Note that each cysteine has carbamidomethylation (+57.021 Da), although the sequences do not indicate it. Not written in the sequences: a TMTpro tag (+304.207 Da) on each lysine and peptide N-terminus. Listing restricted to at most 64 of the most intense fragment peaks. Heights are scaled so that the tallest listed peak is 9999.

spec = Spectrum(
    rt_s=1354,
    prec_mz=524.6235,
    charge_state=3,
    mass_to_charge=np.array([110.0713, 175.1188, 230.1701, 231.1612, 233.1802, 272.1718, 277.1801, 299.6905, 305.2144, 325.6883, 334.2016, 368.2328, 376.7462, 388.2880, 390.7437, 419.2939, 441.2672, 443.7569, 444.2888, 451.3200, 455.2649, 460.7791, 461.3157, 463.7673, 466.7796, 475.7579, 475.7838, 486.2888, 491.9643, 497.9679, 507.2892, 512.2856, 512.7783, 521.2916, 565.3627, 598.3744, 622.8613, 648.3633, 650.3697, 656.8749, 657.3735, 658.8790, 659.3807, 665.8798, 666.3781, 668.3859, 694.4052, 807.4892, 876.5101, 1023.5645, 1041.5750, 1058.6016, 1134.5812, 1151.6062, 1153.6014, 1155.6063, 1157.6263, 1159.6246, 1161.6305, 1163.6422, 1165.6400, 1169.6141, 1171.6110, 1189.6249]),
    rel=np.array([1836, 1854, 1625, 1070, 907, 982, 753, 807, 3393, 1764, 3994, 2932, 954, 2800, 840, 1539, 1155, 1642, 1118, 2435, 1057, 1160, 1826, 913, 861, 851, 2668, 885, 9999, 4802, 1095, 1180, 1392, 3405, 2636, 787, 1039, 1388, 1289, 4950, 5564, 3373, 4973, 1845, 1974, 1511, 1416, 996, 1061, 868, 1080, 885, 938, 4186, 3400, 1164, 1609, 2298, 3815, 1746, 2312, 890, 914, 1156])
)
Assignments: y1 at 451.3200 | y2 at 565.3627 | y3 at 694.4052 | y4 at 807.4892 | b1 at 461.3157 | b1^2 at 231.1612 | b2 at 598.3744 | b2^2 at 299.6905 | y5-98 at 876.5101 | y6-98^2 at 507.2892 | b3-98^2 at 334.2016 | b4-98^2 at 390.7437 | b5-98^2 at 455.2649 | b6-98 at 1023.5645 | b6-98^2 at 512.2856 | p-98^3 at 491.9643 | immonium H at 110.0713 | tag ion at 305.2144
Proposed peptide: RHS[+79.9663]LENK, almost certain
Chemical formula: C52[13C]14H113N16[15N]4O21P
Monoisotopic mass: 1570.8478 Da
Error: +0.6 ppm
Matched intensity: 29%
Backbone bonds with an ion: 6 of 6
Protein: Isoform 4 of Citron Rho-interacting kinase (CIT, O14578-4)
Species: Homo sapiens
Residues the ladder does not order: none

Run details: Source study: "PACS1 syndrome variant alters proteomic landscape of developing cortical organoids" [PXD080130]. This one is from Homo sapiens. The sample: material: cortical organoids. Enzyme: trypsin. MS instrument: Orbitrap Fusion Lumos | fragmentation: HCD.